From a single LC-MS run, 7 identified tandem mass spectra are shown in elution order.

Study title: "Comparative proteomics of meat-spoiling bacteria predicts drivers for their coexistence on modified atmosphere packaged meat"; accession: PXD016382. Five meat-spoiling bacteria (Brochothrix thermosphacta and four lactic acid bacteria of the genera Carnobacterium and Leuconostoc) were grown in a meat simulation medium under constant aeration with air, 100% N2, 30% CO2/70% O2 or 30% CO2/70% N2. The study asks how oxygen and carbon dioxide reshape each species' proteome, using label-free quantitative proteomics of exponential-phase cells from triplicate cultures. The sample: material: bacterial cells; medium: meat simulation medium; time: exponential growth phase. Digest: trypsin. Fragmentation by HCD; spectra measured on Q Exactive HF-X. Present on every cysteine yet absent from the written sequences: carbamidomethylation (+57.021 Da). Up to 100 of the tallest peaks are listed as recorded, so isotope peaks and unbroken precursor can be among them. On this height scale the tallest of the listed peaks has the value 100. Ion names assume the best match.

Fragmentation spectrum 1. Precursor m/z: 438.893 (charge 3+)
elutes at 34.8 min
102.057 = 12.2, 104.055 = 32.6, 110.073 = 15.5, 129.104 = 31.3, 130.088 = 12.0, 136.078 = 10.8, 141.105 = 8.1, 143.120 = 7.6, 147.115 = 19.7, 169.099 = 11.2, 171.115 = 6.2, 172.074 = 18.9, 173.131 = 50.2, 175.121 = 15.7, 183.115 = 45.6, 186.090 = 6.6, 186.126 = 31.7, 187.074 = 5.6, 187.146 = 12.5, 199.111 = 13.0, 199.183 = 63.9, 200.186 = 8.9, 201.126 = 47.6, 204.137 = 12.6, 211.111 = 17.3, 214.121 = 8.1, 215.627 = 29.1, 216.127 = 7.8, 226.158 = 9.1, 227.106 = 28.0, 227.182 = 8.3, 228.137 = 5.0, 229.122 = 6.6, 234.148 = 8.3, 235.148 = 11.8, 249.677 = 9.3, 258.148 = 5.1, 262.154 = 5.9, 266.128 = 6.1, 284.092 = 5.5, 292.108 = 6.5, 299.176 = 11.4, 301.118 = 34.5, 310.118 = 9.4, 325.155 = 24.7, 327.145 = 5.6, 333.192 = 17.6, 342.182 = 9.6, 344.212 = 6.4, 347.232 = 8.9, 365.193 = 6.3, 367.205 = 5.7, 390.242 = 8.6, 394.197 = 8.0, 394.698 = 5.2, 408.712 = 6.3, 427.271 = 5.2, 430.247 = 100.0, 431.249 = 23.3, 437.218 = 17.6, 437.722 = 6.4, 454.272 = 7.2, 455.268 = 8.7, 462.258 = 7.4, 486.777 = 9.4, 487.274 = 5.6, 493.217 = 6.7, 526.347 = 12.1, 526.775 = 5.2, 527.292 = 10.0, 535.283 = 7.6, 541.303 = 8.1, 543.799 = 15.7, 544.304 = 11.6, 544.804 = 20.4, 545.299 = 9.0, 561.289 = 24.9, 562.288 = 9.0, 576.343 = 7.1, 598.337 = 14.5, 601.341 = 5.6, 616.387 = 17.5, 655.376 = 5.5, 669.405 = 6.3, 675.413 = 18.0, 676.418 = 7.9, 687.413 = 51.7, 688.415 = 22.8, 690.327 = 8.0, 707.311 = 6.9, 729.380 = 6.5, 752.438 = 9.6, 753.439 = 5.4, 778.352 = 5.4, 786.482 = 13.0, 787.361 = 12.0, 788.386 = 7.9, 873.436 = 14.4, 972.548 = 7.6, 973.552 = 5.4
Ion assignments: a1 = 102.057, imm M = 104.055, imm H = 110.073, y1-18 = 129.104, y1-17 = 130.088, y1 = 147.115, y2-18 = 186.126, a2 = 201.126, y2 = 204.137, b2-18 = 211.111, b2 = 229.122, b3-18 = 325.155, y7^2+ = 365.193, y4 = 390.242, y8^2+ = 408.712, y9^2+ = 437.218, y9^2+ M+1 = 437.722, y6 = 598.337, y7 = 729.380, y9 = 873.436
Ranked matches:
1. EVNVGSMAHSVGK [0.99]
Precursor neutral mass: 1313.657 Da
Looks chimeric with: IINGEVPKDLSK (3+, m/z 438.26): y2 = 234.148, y3 = 347.232, y4 = 462.258, b5 = 527.292, y6 = 687.413, y7 = 786.482, y9 = 972.548

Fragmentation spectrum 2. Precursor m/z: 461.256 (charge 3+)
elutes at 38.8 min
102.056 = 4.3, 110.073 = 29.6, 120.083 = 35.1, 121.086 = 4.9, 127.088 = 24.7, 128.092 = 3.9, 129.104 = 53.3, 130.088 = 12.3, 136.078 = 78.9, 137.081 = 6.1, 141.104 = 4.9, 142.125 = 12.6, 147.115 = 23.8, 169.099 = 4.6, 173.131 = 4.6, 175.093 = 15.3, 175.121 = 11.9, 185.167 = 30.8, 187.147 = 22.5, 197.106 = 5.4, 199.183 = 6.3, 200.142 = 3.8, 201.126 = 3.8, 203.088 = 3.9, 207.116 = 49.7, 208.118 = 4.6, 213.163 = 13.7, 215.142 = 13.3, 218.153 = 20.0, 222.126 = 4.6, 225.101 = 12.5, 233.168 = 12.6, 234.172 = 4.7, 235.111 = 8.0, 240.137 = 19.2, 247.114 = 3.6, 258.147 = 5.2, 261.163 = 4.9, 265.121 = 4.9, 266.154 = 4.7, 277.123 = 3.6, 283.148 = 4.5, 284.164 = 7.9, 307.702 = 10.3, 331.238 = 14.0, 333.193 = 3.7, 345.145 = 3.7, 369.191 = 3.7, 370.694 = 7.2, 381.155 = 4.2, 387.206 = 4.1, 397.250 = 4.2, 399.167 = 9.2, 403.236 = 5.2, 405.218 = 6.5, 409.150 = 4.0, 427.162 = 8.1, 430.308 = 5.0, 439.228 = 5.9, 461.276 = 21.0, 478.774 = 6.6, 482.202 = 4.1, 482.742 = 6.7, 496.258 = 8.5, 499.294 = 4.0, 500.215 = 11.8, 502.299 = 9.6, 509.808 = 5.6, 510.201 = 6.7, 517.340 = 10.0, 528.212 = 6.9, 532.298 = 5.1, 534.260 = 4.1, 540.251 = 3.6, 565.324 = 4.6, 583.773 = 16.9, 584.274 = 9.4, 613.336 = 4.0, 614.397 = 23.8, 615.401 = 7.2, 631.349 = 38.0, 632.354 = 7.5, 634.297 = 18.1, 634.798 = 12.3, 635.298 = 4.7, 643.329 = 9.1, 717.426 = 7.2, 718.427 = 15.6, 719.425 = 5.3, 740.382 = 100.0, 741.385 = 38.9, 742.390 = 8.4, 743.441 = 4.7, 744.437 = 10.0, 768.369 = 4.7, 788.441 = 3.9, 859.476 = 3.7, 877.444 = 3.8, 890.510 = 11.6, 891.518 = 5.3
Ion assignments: imm E = 102.056, imm F = 120.083, imm F M+1 = 121.086, y1-18 = 129.104, y1-17 = 130.088, imm Y = 136.078, imm Y M+1 = 137.081, y1 = 147.115, y2-18 = 200.142, y2-17 = 201.126, a2 = 207.116, a2 M+1 = 208.118, y2 = 218.153, b2 = 235.111, internal PSV-18 = 266.154, internal PSV = 284.164, y6^2+ = 307.702, y3 = 331.238, internal EKF-18 = 387.206, internal PSVI = 397.250, internal EKF = 405.218, y4 = 430.308, y9^2+ = 509.808, y5 = 517.340, internal EKFE = 534.260, y10-18^2+ = 565.324, y6 = 614.397, y6 M+1 = 615.401, y7 = 743.441, b6 = 768.369, y8 = 890.510, y8 M+1 = 891.518
Ranked matches:
1. AYEKFEPSVIAK [0.99]
Taxon: Carnobacterium divergens
Precursor neutral mass: 1380.746 Da

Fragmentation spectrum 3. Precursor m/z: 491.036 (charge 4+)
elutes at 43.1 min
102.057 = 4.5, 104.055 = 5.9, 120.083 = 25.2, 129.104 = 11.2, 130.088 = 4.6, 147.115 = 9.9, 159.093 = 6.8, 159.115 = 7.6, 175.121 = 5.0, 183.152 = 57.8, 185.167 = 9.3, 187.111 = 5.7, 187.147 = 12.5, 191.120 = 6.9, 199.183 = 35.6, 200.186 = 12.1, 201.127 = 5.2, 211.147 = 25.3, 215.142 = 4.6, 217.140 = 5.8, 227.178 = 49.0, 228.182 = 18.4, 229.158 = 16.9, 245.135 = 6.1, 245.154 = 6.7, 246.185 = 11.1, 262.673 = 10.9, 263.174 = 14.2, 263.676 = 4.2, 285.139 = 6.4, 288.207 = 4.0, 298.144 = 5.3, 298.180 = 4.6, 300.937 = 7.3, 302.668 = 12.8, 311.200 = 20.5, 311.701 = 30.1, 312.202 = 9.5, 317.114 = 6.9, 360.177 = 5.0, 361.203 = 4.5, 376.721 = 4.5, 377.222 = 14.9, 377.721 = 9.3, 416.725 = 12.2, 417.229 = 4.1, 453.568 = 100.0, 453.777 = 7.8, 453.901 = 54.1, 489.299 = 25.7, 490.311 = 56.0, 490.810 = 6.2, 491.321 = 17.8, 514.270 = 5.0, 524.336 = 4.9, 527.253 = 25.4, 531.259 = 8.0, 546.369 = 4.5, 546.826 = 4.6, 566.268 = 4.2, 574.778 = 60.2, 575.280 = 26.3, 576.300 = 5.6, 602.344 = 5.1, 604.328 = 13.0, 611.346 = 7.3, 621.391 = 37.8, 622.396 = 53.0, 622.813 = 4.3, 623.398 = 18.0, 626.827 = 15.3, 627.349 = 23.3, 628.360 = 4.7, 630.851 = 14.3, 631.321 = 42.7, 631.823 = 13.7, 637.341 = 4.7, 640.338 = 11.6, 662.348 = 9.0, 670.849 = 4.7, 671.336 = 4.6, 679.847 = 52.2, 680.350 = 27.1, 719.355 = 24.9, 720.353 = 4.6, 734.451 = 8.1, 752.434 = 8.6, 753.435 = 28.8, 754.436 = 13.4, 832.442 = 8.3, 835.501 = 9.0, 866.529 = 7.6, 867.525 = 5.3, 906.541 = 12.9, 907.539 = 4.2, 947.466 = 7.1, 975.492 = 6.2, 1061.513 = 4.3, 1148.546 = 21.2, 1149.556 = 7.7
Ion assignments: imm E = 102.057, y1-18 = 129.104, y1-17 = 130.088, y1 = 147.115, y9^2+ = 453.777, b5 = 514.270, y5 = 546.369, y11^2+ = 546.826, y12-18^2+ = 602.344, y12^2+ = 611.346, b6 = 627.349, y7 = 734.451, y8 = 835.501, y9 = 906.541, y9 M+1 = 907.539
Ranked matches:
1. ANKAELIESVATSTGLTKK [0.90]
Precursor neutral mass: 1960.115 Da
Looks chimeric with: IPISNDLDDWRK (3+, m/z 491.26): b2 = 211.147, y3 = 489.299, y4 = 604.328, b6 = 640.338, y5 = 719.355, y6 = 832.442, y7 = 947.466, y8 = 1061.513, y9 = 1148.546

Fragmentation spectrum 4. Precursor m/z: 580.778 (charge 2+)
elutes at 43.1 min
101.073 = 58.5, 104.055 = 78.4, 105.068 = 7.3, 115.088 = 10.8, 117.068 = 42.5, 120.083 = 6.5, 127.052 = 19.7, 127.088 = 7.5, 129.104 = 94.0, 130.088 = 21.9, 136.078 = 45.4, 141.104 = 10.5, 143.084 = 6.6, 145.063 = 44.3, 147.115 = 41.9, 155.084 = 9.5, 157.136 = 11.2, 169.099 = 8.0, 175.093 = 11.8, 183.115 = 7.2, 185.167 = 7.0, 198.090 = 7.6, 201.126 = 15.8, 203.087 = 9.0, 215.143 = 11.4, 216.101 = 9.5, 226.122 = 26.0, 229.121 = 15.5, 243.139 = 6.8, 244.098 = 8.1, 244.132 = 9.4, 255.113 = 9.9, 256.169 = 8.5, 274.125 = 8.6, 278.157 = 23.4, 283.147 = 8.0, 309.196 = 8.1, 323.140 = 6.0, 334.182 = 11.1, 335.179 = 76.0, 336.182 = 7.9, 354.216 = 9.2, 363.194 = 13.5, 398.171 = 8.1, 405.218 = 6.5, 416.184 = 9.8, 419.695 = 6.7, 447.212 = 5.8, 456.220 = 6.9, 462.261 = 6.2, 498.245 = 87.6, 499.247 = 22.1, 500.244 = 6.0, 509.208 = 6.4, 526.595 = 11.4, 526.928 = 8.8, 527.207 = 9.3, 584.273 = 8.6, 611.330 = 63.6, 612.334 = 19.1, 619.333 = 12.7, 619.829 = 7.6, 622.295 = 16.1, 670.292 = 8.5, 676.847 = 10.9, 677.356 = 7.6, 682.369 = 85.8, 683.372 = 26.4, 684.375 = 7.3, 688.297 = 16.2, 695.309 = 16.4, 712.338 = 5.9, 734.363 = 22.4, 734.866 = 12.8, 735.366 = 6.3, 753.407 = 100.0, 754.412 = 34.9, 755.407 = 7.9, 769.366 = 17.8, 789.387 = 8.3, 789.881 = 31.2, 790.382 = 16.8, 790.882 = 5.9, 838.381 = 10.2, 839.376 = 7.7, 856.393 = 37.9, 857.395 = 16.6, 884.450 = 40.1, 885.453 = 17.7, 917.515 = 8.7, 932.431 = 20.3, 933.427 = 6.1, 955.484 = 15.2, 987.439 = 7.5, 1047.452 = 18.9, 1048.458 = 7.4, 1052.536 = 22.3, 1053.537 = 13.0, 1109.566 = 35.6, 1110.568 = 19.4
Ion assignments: imm F = 120.083, y1-18 = 129.104, y1-17 = 130.088, imm Y = 136.078, y1 = 147.115, a2 = 201.126, b2 = 229.121, y3 = 363.194, y4 = 462.261, y5 = 622.295, y6 = 769.366, y7 = 932.431, y7 M+1 = 933.427, y8 = 1047.452, y8 M+1 = 1048.458
Ranked matches:
1. IDYFCVSEK [0.90]
Precursor neutral mass: 1159.541 Da
Looks chimeric with: GSQDDKGPAMAALYGMK (3+, m/z 580.62): b2 = 145.063, y2 = 278.157, y3 = 335.179, y4 = 498.245, y5 = 611.330, y6 = 682.369, b7 = 688.297, y7 = 753.407, b9 = 856.393, y8 = 884.450, y9 = 955.484, b10 = 987.439, y10 = 1052.536, y11 = 1109.566

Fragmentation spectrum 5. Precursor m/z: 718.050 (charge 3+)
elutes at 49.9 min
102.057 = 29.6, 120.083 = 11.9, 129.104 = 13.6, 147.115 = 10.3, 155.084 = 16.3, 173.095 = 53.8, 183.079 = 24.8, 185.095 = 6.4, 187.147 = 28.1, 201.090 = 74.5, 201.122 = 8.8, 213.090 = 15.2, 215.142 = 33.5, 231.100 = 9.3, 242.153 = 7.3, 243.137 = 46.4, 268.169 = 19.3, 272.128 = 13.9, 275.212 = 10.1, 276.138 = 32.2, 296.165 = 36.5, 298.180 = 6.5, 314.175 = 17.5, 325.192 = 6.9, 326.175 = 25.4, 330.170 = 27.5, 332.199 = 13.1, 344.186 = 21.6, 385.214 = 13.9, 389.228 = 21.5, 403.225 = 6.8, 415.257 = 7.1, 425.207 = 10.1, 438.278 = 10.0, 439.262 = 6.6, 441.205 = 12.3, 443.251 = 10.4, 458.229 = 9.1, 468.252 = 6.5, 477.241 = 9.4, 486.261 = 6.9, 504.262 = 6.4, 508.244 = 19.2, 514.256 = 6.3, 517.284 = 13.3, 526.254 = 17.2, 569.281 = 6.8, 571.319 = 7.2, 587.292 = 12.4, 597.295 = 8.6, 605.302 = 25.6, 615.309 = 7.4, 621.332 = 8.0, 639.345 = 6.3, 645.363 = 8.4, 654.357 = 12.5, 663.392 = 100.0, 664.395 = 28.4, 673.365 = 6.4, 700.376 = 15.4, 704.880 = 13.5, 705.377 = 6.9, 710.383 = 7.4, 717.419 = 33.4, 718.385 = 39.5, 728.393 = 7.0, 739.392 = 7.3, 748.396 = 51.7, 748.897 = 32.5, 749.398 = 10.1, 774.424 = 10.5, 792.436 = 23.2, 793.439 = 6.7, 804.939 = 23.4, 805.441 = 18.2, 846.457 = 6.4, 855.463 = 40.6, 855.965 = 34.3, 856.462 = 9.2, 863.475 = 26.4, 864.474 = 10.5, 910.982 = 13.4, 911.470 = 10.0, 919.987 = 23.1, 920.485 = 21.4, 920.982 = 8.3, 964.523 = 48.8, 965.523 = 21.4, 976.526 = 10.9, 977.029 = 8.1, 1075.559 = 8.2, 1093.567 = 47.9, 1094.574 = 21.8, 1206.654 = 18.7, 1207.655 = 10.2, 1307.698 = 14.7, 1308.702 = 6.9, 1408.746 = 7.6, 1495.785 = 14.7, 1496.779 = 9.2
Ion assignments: a1 = 102.057, y1-18 = 129.104, y1 = 147.115, internal PG = 155.084, a2 = 173.095, b2-18 = 183.079, internal TI-28 = 187.147, b2 = 201.090, internal ET-18 = 213.090, internal TI = 215.142, internal ET = 231.100, internal LE = 243.137, y2 = 275.212, b3-18 = 296.165, b3 = 314.175, internal LET-18 = 326.175, y6^2+ = 332.199, internal LET = 344.186, internal TIST = 403.225, b4-18 = 425.207, y3 = 438.278, internal PGAYK = 517.284, b5-18 = 526.254, b6-18 = 639.345, y12^2+ = 654.357, y6 = 663.392, y6 M+1 = 664.395, y13^2+ = 704.880, y13^2+ M+1 = 705.377, y14-18^2+ = 739.392, y14^2+ = 748.396, y14^2+ M+1 = 748.897, y14^2+ M+2 = 749.398, y7-18 = 774.424, y7 = 792.436, y7 M+1 = 793.439, y15^2+ = 804.939, y15^2+ M+1 = 805.441, y16-18^2+ = 846.457, y16^2+ = 855.463, y16^2+ M+1 = 855.965, y16^2+ M+2 = 856.462, y8 = 863.475, y8 M+1 = 864.474, y17-18^2+ = 910.982, y17-17^2+ = 911.470, y17^2+ = 919.987, y17^2+ M+1 = 920.485, y17^2+ M+2 = 920.982, y9 = 964.523, y9 M+1 = 965.523, y18^2+ = 976.526, y18^2+ M+1 = 977.029, y10-18 = 1075.559, y10 = 1093.567, y10 M+1 = 1094.574, y11 = 1206.654, y11 M+1 = 1207.655, y12 = 1307.698, y12 M+1 = 1308.702, y13 = 1408.746, y14 = 1495.785, y14 M+1 = 1496.779
Ranked matches:
1. EALETISTTLETAEPGAYKK [0.99]
Taxon: Carnobacterium divergens
Precursor neutral mass: 2151.128 Da

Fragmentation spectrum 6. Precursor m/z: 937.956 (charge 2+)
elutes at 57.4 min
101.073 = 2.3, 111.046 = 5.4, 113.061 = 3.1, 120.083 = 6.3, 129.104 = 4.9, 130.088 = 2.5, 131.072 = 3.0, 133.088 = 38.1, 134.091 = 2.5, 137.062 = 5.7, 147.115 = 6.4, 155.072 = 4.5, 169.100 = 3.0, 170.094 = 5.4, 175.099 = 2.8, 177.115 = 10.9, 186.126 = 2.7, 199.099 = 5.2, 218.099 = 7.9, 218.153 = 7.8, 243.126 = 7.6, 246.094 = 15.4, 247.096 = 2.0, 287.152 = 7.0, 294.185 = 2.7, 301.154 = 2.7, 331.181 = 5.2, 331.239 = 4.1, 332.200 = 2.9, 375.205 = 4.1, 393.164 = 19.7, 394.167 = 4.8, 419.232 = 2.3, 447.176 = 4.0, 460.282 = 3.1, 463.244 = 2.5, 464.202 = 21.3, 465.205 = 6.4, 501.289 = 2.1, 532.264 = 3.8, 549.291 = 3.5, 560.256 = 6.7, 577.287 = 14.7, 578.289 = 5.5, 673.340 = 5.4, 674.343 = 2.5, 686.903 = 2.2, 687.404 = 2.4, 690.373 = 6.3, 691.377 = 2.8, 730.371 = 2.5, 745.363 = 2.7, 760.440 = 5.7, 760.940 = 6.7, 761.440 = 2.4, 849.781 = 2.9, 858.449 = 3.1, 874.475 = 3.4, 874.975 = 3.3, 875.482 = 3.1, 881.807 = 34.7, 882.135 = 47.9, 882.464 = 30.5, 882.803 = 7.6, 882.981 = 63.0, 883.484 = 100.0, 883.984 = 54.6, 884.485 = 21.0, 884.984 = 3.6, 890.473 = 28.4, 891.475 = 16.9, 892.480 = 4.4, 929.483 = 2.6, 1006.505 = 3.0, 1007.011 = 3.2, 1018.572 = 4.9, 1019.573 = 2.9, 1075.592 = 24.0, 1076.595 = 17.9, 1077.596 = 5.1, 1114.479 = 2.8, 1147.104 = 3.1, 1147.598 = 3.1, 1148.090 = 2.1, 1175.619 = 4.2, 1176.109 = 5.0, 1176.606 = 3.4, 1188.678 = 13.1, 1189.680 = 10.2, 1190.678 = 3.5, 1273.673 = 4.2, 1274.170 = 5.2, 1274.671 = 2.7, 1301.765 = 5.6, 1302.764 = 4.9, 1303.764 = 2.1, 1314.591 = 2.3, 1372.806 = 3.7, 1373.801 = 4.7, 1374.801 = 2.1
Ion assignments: imm Q = 101.073, imm F = 120.083, y1-18 = 129.104, y1-17 = 130.088, y1 = 147.115, y2-18 = 186.126, b3 = 301.154, y4 = 463.244, y10 = 1114.479, y12 = 1314.591
Ranked matches:
1. TAQLFSLSCFEGAQMGK [0.90]
Precursor neutral mass: 1873.897 Da

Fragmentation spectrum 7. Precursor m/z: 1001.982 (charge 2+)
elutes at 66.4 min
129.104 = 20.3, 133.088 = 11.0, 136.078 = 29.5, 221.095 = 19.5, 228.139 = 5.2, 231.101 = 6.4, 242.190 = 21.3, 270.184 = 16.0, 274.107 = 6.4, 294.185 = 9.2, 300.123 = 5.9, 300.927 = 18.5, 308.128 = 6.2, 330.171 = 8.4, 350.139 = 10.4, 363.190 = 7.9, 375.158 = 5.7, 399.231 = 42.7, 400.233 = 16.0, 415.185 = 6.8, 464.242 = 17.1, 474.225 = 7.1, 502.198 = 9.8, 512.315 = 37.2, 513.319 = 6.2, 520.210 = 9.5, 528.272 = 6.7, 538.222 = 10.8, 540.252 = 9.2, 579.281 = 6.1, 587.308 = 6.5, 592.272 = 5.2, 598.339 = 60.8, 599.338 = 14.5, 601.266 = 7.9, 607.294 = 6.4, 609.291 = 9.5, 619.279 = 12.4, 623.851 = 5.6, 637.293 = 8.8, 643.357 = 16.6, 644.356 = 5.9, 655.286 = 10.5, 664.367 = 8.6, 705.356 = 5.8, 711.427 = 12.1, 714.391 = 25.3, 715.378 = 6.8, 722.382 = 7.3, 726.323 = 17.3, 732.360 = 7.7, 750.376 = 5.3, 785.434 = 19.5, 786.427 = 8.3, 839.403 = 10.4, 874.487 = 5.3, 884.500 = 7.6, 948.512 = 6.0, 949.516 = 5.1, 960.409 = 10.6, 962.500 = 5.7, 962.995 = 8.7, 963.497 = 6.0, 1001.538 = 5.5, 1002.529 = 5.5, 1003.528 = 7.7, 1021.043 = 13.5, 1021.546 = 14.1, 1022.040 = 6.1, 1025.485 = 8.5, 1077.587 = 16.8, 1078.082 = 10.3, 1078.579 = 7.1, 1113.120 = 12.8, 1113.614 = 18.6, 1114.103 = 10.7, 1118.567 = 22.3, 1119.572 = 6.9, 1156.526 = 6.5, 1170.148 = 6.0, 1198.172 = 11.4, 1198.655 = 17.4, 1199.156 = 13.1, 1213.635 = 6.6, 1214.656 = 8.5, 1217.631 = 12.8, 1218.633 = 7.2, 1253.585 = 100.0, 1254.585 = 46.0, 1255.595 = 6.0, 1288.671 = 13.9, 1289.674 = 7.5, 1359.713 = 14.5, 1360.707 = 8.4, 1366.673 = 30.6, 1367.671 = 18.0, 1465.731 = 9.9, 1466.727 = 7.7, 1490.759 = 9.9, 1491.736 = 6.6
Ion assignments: y1-18 = 129.104, imm Y = 136.078, b2 = 221.095, y2 = 294.185, b3 = 308.128, internal TEV = 330.171, internal GSTE = 375.158, internal PMW = 415.185, b5-18 = 520.210, internal LPMW = 528.272, b5 = 538.222, y4 = 540.252, b6-18 = 619.279, b6 = 637.293, y5 = 655.286, a7 = 722.382, y6 = 726.323, b7-18 = 732.360, b7 = 750.376, y7 = 839.403, y8 = 1025.485, y9 = 1156.526, y10 = 1253.585, y10 M+1 = 1254.585, y10 M+2 = 1255.595, y11 = 1366.673, y11 M+1 = 1367.671, y12 = 1465.731, y12 M+1 = 1466.727
Ranked matches:
1. YGSTEVLPMWIADMDFK [0.99]
Precursor neutral mass: 2001.949 Da
Looks chimeric with: YGESGLGLAIVQQLMNLHQANVTVTSEK (3+, m/z 1000.87): b3 = 350.139, y3 = 363.190, y4 = 464.242, y9 = 948.512, y11 = 1213.635